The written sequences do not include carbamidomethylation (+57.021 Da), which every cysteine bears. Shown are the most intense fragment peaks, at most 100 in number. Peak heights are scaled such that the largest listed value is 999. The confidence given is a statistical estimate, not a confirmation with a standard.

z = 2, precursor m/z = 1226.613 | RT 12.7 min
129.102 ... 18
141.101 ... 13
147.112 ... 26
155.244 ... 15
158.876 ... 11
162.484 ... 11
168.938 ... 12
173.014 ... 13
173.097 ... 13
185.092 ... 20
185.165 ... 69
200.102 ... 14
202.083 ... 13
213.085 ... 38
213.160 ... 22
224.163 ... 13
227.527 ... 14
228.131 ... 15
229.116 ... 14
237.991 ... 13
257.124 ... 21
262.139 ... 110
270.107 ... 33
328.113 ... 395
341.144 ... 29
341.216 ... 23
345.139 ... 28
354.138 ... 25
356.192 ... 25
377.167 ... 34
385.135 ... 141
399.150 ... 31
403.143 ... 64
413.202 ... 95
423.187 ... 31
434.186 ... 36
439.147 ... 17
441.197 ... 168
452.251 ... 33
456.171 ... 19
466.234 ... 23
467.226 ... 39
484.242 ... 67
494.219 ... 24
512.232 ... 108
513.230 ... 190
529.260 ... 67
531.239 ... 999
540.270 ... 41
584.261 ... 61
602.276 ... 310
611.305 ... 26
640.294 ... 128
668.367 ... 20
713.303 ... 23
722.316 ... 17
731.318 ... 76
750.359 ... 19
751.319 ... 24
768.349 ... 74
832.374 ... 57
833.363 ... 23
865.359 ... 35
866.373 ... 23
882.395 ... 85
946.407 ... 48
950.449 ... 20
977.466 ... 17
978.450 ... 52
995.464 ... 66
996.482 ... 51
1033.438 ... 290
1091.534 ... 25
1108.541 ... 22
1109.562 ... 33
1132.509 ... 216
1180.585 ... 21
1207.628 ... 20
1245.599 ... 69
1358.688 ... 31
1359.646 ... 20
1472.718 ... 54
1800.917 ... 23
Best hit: VIPDDLAQQNLIVSNTEAPGDDK, probability 99%
Matched intensity: 74%; Bonds covered: 16 of 22; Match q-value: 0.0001; Order not shown by the fragments: V1-I2, P3-D5, L6-Q9
Annotation: 147.11 = y1, 262.14 = y2, 377.17 = y3, 434.19 = y4, 531.24 = y5, 602.28 = y6, 731.32 = y7, 832.37 = y8, 946.41 = y9, 1033.44 = y10, 1132.51 = y11, 1245.60 = y12, 1358.69 = y13, 1472.72 = y14, 213.16 = b2, 540.27 = b5, 1207.63 = b11, 129.10 = y1-H2O, 513.23 = y5-H2O, 584.26 = y6-H2O, 713.30 = y7-H2O, 185.17 = a2, 185.09 = internal PD-CO, 200.10 = internal AQ, 202.08 = internal SN, 213.09 = internal PD, 229.12 = internal DL, 257.12 = internal QQ, 270.11 = internal PGD, 328.11 = internal PDD, 341.14 = internal APGD, 341.22 = internal NLI, 345.14 = internal NTE, 356.19 = internal QNL, 385.14 = internal PGDD, 441.20 = internal IPDD, 512.23 = internal PDDLA, 640.29 = internal PDDLAQ

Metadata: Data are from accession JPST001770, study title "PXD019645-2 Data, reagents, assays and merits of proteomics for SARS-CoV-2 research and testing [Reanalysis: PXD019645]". The proteins underwent trypsin digestion. Instrument for these spectra: Orbitrap Fusion Lumos.